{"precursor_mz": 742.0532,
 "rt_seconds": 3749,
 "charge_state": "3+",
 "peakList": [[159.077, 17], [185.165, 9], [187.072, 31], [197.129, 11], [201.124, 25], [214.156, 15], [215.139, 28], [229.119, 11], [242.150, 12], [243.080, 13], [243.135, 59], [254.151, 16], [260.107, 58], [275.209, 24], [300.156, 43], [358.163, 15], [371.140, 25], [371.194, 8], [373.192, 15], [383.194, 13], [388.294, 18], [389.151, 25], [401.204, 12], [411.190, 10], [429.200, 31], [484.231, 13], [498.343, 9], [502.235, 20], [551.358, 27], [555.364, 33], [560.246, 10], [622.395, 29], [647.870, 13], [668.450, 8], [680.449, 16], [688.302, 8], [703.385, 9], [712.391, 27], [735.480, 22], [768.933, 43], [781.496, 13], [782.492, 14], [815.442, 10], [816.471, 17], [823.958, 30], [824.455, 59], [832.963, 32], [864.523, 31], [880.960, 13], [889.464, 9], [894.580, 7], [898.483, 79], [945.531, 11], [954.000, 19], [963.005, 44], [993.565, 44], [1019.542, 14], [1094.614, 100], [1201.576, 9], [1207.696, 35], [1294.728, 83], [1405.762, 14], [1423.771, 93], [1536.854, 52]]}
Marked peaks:
| m/z | ion |
|---|---|
| 275.209 | y2 +KK |
| 388.294 | y3 +L |
| 551.358 | y4 +Y |
| 622.395 | y5 +A |
| 735.480 | y6 +L |
| 864.523 | y7 +E |
| 993.565 | y8 +E |
| 1094.614 | y9 +T |
| 1207.696 | y10 +L |
| 1294.728 | y11 +S |
| 647.870 | y11 2+ |
| 1423.771 | y12 +E |
| 712.391 | y12 2+ |
| 1536.854 | y13 +I |
| 768.933 | y13 2+ |
| 832.963 | y14 2+ +Q |
| 898.483 | y15 2+ +M |
| 963.005 | y16 2+ +E |
| 1019.542 | y17 2+ +L |
| 187.072 | b2 +AD |
| 300.156 | b3 +L |
| 429.200 | b4 +E |
| 560.246 | b5 +M |
| 688.302 | b6 +Q |
| 1405.762 | y12-H2O |
| 703.385 | y12-H2O 2+ |
| 823.958 | y14-H2O 2+ |
| 824.455 | y14-NH3 2+ |
| 954.000 | y16-H2O 2+ |
| 411.190 | b4-H2O |
| 159.077 | a2 |
| 401.204 | a4 |
| 197.129 | int. LT-H2O |
| 201.124 | int. SL |
| 214.156 | int. QI-CO |
| 215.139 | int. LT |
| 229.119 | int. DL |
| 242.150 | int. QI |
| 243.135 | int. LE |
| 260.107 | int. MQ |
| 358.163 | int. DLE |
| 371.140 | int. EMQ-H2O |
| 371.194 | int. QIE |
| 373.192 | int. MQI |
| 389.151 | int. EMQ |
| 502.235 | int. LEMQ |
First choice: ADLEMQIESLTEELAYLKK - confident, 99%
PTMs: none; Molecular formula: C98H162N22O34S; Precursor error: +1.5 ppm; Backbone bonds with an ion: 16 of 18; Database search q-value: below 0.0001; Source protein: Keratin, type I cytoskeletal 10 (KRT10, P13645); Species: Homo sapiens; Observed mass: 2223.138 Da; Order not shown by the fragments: A1-D2

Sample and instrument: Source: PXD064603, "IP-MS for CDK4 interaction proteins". Sample source (organism): Homo sapiens. Flag immunoprecipitation-mass spectrometry was used to find proteins that interact with CDK4, seeking deubiquitinases that control CDK4 stability. HEK-293T cells were transfected with Flag-tagged CDK4 or an empty Flag vector and the anti-Flag pull-downs were compared. Sample details: strain: HEK-293T; material: cells; genotype: Flag-CDK4 overexpression; treatment: anti-Flag immunoprecipitation; time: 48 h after transfection; extract: Flag M2-agarose pull-down, SDS-PAGE. Protease for the digest: trypsin. The fragmentation method was HCD, and the measurements were made on Orbitrap Fusion Lumos.